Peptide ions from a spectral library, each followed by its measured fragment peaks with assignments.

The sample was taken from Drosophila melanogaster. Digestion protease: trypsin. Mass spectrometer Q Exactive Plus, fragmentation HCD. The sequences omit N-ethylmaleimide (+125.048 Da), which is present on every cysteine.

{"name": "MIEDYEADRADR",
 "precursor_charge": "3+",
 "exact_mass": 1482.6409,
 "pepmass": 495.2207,
 "ions": [[104.053,21,"immonium M"],[105.066,2],[110.072,6],[112.087,2,"immonium R-17"],[116.071,1],[120.081,4],[129.103,14],[130.086,4],[136.076,11,"immonium Y"],[141.103,2],[143.118,4],[147.113,6],[152.082,2],[155.082,1],[157.109,1,"y1-18"],[157.134,2],[158.092,2,"y1-17"],[169.134,2],[171.113,3],[172.116,19],[173.129,2],[175.119,20,"y1"],[181.097,1,"y3^2"],[183.113,1],[185.092,1],[187.144,5],[191.085,2],[197.129,2],[198.123,2],[199.181,3],[200.140,1],[201.123,2],[209.129,2],[215.139,2,"int(IE-28)"],[217.082,2,"int(ED-28)"],[217.137,66,"a2"],[226.119,1],[235.144,2],[243.134,3,"int(IE)"],[244.166,3],[245.077,2,"int(ED)"],[245.132,9,"b2"],[259.146,7,"y4^2"],[272.175,2],[288.202,2],[293.111,1,"int(YE)"],[294.181,2],[310.177,2],[343.173,2,"y3-18"],[352.178,3,"y6^2"],[359.166,1],[363.192,1],[375.491,2],[396.825,3],[416.701,1,"y7^2"],[443.235,3],[459.268,1],[462.242,2],[468.230,1],[473.246,2],[475.232,1],[477.226,2],[482.635,4],[483.036,3],[486.235,4],[486.976,1],[488.600,1],[498.231,32,"y8^2"],[508.280,3],[531.271,3],[548.294,2],[551.285,3],[551.795,2],[555.744,17,"y9^2"],[558.287,1],[586.803,1],[611.260,16,"y10-18^2"],[620.266,100,"y10^2"],[620.821,2],[625.261,2],[648.078,1],[656.333,2],[676.808,40,"y11^2"],[681.798,4],[686.319,4,"y6-17"],[705.432,2],[731.386,1],[744.172,2],[749.315,1],[772.437,2],[776.357,2],[815.360,2,"y7-17"],[841.356,1],[885.565,1],[948.850,2],[1065.407,4],[1129.456,2],[1178.489,2],[1179.498,2],[1375.322,1]]}
Estimated probability: 0.99

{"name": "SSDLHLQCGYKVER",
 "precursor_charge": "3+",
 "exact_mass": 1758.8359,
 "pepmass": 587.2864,
 "ions": [[129.066,11],[129.102,97],[130.086,16],[136.076,81,"immonium Y"],[145.097,10],[147.077,28,"a2"],[147.113,19],[157.061,11,"b2-18"],[157.134,17],[165.102,31],[171.149,46],[173.129,58],[175.072,16,"b2"],[175.119,49,"y1"],[185.165,10],[187.144,8],[199.144,24],[201.069,9],[201.124,23],[207.113,31],[213.160,8],[215.139,9],[223.155,11],[229.118,8],[235.107,14],[242.150,11],[251.150,24],[258.666,8],[259.107,12],[262.139,12],[272.088,25,"b3-18"],[276.135,26],[288.118,10],[290.098,43,"b3"],[314.170,12],[385.208,9],[399.222,8],[403.230,36,"y3"],[407.749,8],[427.726,8],[445.287,18],[453.228,36],[456.730,15],[459.278,12],[490.237,18,"y7^2"],[490.923,27,"y11^3"],[500.210,10],[512.245,11,"a5"],[516.326,44],[529.264,30,"y12^3"],[531.325,28,"y4"],[540.241,16,"b5"],[545.755,15,"y8-17^2"],[552.270,8],[554.264,12,"y8^2"],[554.765,13,"y8^2 13C"],[558.274,28,"y13^3"],[569.944,8],[574.968,9],[575.295,14],[578.274,12],[581.286,25,"precursor-18^3"],[610.808,59,"y9^2"],[629.410,43],[635.306,18],[645.822,40],[653.324,14,"b6"],[670.826,8,"y10-17^2"],[674.348,19],[679.338,100,"y10^2"],[680.829,11],[689.339,43],[691.848,21],[694.388,8,"y5"],[701.882,11],[730.858,22],[735.880,23,"y11^2"],[739.372,9],[742.373,73],[751.408,12,"y6"],[762.854,34],[781.384,11,"b7"],[784.882,9,"y12-17^2"],[787.431,9],[793.393,42,"y12^2"],[797.891,22],[806.395,12],[828.371,10],[836.908,11,"y13^2"],[841.421,17],[971.425,20],[972.422,36],[973.413,10],[973.509,21],[974.500,35],[979.470,16,"y7"],[1000.403,9],[1067.465,8],[1107.523,21,"y8"],[1220.602,15,"y9"]]}
Estimated probability: 0.99

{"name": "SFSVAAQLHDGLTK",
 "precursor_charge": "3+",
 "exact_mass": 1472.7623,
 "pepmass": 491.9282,
 "ions": [[102.055,2],[104.053,3],[110.072,7,"immonium H"],[112.087,2],[114.092,2],[115.087,3,"int(AA-28)"],[120.081,30,"immonium F"],[129.102,15,"y1-18"],[130.065,2],[130.087,5,"y1-17"],[136.076,6],[141.102,2],[143.082,2,"int(AA)"],[143.118,2,"int(VA-28)"],[144.081,2],[147.113,10,"y1"],[157.134,1],[159.092,2],[159.113,25,"int(SV-28)"],[162.091,8],[169.097,2,"int(SV-18)"],[171.113,3,"int(VA)"],[173.129,3],[175.119,6],[180.102,3],[183.149,2],[185.129,2],[185.165,5],[187.108,18,"int(SV)"],[187.144,2,"int(LT-28)"],[197.128,3,"int(LT-18)"],[199.180,3],[200.103,2,"int(AQ)"],[201.123,2,"y4-17^2"],[207.113,100,"a2"],[211.144,2],[213.160,1],[215.139,2,"int(LT)"],[216.098,2],[224.349,2],[227.176,2],[232.141,2],[235.108,18,"b2"],[240.134,2],[242.150,2,"int(QL)"],[248.161,6,"y2"],[258.145,10,"y5-18^2"],[271.140,5,"int(AAQ)"],[292.166,2],[304.129,5,"b3-18"],[322.139,3,"b3"],[329.182,4,"int(SVAA)"],[331.197,3],[367.708,2],[375.203,2],[403.198,1,"b4-18"],[416.263,2],[418.267,6,"y4"],[423.198,2,"int(LHDG)"],[447.247,5,"y8-18^2"],[447.740,3,"y8-17^2"],[450.246,1,"int(AQLH)"],[456.252,2,"y8^2"],[459.742,2],[477.246,2],[483.790,8],[501.314,4],[518.774,2,"y10-17^2"],[527.288,31,"y10^2"],[530.305,8],[533.293,5,"y5"],[576.824,7,"y11^2"],[586.276,2],[611.291,2],[611.828,2,"y12-17^2"],[614.398,2],[620.339,19,"y12^2"],[625.331,2],[630.341,2],[636.311,2],[643.392,5],[652.341,2,"y6-18"],[670.352,13,"y6"],[707.385,1],[722.353,3],[771.447,2],[780.434,1],[783.435,14,"y7"],[806.414,2],[832.439,1],[867.464,3],[869.388,3],[893.485,2,"y8-18"],[894.467,3,"y8-17"],[911.496,6,"y8"],[945.927,1],[964.516,2,"y9-18"],[982.531,8,"y9"],[992.514,3],[1053.570,12,"y10"]]}
Estimated probability: 0.99

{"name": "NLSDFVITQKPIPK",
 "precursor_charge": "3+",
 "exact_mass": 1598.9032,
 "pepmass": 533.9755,
 "ions": [[117.066,3],[120.081,67,"immonium F"],[129.102,20,"y1-18"],[130.086,4,"y1-17"],[136.076,6],[138.091,3],[141.102,8],[145.061,5],[147.113,10,"y1"],[155.118,17],[166.061,3],[169.134,4],[173.129,5,"int(LS-28)"],[175.119,4],[176.107,3],[183.113,20,"int(LS-18)"],[185.165,50],[187.144,4,"int(IT-28)"],[197.128,3,"int(IT-18)"],[199.181,7],[200.140,100,"a2"],[201.123,6,"int(LS)"],[203.067,6,"int(SD)"],[211.109,6,"b2-17"],[213.160,33],[215.139,6,"int(IT)"],[219.150,6,"int(FV-28)"],[225.261,4],[226.155,8,"y2-18"],[228.135,25,"b2"],[230.114,4,"int(TQ)"],[233.165,6],[235.108,3,"int(DF-28)"],[244.166,49,"y2"],[247.144,3,"int(FV)"],[251.150,8],[263.103,5,"int(DF)"],[321.663,3],[326.135,3],[326.245,3],[339.239,6,"y3-18"],[350.135,34,"int(SDF)"],[350.175,3],[358.209,3,"int(TQK)"],[359.190,9],[362.172,5,"int(DFV)"],[379.202,4],[406.255,13,"y7^2"],[421.208,5],[427.727,5],[447.748,3],[449.204,18,"int(SDFV)"],[450.271,4],[454.303,16,"y4"],[462.798,10,"y8^2"],[496.616,5],[499.293,4],[505.263,4],[512.331,13,"y9^2"],[521.251,6],[522.625,10],[528.301,5,"precursor-17^3"],[560.288,3],[562.288,5],[568.346,7],[581.276,3],[581.780,4],[582.397,8,"y5"],[583.305,3],[585.867,7,"y10^2"],[586.368,7,"y10^2 13C"],[591.363,3],[594.291,14],[603.807,6],[620.320,5],[631.798,4],[632.302,5],[642.278,4],[643.380,7,"y11^2"],[654.330,8],[678.809,6],[681.430,5],[686.398,3],[686.895,40,"y12^2"],[690.427,4],[699.343,8],[705.336,3],[710.457,6,"y6"],[717.369,10],[741.360,37],[748.431,6],[771.425,4],[811.504,40,"y7"],[812.424,6],[854.445,54],[911.494,6],[924.588,36,"y8"],[967.526,7],[1023.658,10,"y9"],[1129.626,8]]}
Estimated probability: 0.99